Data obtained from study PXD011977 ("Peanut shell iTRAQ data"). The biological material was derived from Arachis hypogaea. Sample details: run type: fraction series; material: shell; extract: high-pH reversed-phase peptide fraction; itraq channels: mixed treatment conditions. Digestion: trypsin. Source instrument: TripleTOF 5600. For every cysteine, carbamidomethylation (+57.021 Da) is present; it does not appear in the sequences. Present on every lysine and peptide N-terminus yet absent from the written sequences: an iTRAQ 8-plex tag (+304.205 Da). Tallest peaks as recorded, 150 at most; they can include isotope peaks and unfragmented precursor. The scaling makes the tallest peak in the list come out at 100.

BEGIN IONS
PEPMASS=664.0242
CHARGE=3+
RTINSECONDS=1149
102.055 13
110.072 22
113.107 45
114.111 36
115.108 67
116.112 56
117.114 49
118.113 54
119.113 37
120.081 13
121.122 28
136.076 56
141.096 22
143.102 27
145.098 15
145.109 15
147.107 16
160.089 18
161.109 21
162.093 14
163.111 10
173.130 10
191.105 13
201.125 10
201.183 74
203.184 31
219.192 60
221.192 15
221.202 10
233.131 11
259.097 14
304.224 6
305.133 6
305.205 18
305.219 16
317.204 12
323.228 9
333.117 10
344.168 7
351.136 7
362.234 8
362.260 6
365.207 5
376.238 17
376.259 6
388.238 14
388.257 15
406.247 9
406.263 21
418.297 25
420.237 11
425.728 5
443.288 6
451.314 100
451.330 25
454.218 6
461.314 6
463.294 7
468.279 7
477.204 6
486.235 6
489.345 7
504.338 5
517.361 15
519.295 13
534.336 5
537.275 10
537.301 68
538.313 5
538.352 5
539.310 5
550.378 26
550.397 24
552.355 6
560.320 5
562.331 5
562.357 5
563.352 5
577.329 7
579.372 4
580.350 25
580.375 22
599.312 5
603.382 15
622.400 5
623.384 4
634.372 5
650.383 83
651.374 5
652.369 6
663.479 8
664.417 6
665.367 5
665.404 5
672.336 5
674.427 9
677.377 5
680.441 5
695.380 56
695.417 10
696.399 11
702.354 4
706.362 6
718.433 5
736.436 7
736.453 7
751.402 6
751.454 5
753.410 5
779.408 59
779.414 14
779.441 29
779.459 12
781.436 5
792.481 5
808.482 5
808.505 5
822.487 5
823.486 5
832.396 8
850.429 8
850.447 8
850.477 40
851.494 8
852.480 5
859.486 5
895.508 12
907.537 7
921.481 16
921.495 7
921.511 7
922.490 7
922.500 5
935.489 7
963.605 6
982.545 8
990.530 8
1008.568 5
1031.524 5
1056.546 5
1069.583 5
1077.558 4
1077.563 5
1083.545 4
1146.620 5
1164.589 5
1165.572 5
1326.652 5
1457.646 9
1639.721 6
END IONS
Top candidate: TMIEAASSSLN(+0.98)EK
Confidence: high
Share of listed intensity explained: 39%
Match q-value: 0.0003
Measured neutral mass: 1989.051 Da
Peak annotations: y1 (451.314), y2 (580.350), y3 (695.380), y4 (808.482), y5 (895.508), y6 (982.545), y7 (1069.583), b1 (406.263), b2 (537.301), b3 (650.383), b4 (779.414), b5 (850.477), b6 (921.495), y2-H2O (562.357), y3-H2O (677.377), b2-H2O (519.295), b7-H2O (990.530), b8-H2O (1077.558), b9-H2O (1164.589), a3 (622.400), imm E (102.055), tag reporter (113.107), tag reporter (114.111), tag reporter (115.108), tag reporter (116.112), tag reporter (117.114), tag reporter (118.113), tag reporter (119.113), tag reporter (121.122), b6 M+1 (922.500)